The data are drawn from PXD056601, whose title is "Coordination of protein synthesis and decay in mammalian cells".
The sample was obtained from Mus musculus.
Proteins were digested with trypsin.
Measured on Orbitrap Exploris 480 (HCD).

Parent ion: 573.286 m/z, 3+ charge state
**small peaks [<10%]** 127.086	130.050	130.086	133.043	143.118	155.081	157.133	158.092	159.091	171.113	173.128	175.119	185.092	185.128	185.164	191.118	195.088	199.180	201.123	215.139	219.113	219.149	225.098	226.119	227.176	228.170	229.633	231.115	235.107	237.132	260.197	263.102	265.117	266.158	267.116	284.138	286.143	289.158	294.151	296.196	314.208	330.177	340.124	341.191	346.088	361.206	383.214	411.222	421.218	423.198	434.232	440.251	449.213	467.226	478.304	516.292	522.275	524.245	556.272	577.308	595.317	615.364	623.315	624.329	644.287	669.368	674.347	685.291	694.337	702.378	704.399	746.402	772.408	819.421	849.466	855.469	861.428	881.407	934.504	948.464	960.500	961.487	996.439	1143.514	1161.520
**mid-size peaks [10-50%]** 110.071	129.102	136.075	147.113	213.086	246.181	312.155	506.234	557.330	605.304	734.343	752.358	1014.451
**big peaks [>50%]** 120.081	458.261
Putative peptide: ETVHGVEFDFVPDVK (confidence 0.99)
Modifications: none; Molecular formula: C79H116N18O25; Cleavages seen: 11 of 14; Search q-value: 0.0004; Taxon: Mus musculus; Precursor neutral mass: 1716.836 Da; Termini: one end was not made by the enzyme; Order taken from the database: E1-H4
Peak identities: 110.07 is imm. H, 120.08 is imm. F, 129.10 is y1-H2O, 130.09 is y1-NH3, 147.11 is y1, 173.13 is internal-TV-CO, 195.09 is internal-HG, 201.12 is internal-TV, 213.09 is b2-H2O, 228.17 is y2-H2O, 229.63 is y4²⁺, 235.11 is internal-FD-CO, 237.13 is internal-VH, 246.18 is y2, 263.10 is internal-FD, 312.16 is internal-VPD, 361.21 is y3, 411.22 is internal-VPDV, 423.20 is internal-HGVE, 440.25 is y4-H2O, 449.21 is b4-H2O, 458.26 is y4, 467.23 is b4, 506.23 is b5-H2O, 524.25 is b5, 557.33 is y5, 595.32 is a6, 605.30 is b6-H2O, 623.32 is b6, 704.40 is y6, 734.34 is b7-H2O, 752.36 is b7, 819.42 is y7, 881.41 is b8-H2O, 996.44 is b9-H2O, 1014.45 is b9, 1143.51 is b10-H2O, 1161.52 is b10